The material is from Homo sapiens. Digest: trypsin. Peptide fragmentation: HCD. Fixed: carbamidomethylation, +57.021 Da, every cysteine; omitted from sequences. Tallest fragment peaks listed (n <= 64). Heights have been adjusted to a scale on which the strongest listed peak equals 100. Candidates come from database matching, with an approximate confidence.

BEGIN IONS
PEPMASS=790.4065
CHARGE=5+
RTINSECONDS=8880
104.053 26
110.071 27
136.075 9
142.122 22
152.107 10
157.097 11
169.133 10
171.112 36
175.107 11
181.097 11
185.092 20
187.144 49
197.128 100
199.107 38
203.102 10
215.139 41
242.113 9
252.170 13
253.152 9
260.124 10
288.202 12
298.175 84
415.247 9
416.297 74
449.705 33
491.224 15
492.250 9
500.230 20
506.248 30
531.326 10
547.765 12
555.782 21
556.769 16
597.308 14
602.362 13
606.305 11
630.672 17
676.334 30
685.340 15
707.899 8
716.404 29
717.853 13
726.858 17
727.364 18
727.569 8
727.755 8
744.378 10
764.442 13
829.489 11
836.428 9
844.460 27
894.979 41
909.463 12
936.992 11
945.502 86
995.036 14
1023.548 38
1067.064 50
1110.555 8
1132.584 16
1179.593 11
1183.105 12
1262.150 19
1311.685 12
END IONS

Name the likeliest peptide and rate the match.
#1 LTTPTYGDLNHLVSATMSGVTTCLRFPGQLNADLRK, 99%

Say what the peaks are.
104.053 imm M; 110.071 imm H; 136.075 imm Y; 157.097 int(GV); 171.112 int(TP-CO); 175.107 int(TT-CO); 181.097 int(TP-H2O); 185.092 int(TT-H2O); 187.144 a2; 197.128 b2-H2O; 199.107 int(TP); 203.102 int(TT); 215.139 b2; 242.113 int(SAT-H2O); 260.124 int(SAT); 298.175 b3-H2O; 415.247 y7^2+; 416.297 y3; 531.326 y4; 602.362 y5; 630.672 y16^3+; 707.899 y12^2+; 716.404 y6; 764.442 y13^2+; 829.489 y7; 844.460 y14^2+; 894.979 y15^2+; 936.992 y16-NH3^2+; 945.502 y16^2+; 995.036 y17^2+; 1023.548 y18^2+; 1067.064 y19^2+; 1132.584 y20^2+; 1183.105 y21^2+; 1262.150 y23^2+; 1311.685 y24^2+

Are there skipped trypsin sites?
missed=2; after R25 and R35.

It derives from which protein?
Tubulin beta-4A chain (TUBB4A, P04350), residues 217 to 252; it is shared, with other genes numbering 4.